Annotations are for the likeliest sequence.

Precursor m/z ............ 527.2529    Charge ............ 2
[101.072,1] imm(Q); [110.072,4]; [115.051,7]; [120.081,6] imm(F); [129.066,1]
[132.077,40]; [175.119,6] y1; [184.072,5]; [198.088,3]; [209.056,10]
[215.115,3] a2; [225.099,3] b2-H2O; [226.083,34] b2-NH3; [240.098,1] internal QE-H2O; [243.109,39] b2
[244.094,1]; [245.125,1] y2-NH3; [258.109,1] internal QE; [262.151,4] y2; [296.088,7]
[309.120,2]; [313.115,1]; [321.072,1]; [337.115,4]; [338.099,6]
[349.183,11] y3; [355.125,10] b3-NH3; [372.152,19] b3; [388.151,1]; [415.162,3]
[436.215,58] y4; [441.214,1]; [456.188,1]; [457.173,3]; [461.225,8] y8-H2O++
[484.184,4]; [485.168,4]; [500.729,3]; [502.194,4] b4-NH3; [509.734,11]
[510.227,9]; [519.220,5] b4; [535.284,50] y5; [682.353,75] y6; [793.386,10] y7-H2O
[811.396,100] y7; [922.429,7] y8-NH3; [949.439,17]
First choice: NQEFVSSSR
P(correct): 0.99
Modified residues: none | Theoretical neutral mass: 1052.4887 Da | Share of listed intensity explained: 75% | Bonds covered: 7 of 8 | Protein: Glutamine and serine-rich protein 1 (QSER1, Q2KHR3) | Position in protein: 1004-1012 | Taxon: Homo sapiens | Measured neutral mass: 1052.491 Da

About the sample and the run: Sampled organism(s): Homo sapiens. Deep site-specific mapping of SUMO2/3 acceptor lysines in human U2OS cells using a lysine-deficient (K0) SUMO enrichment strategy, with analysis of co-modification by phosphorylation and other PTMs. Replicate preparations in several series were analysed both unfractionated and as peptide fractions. Sample conditions: strain: U2OS; material: cells; method: Q Exactive HF; fraction: F1. The enzyme used for digestion was trypsin. Fragmentation was carried out by HCD.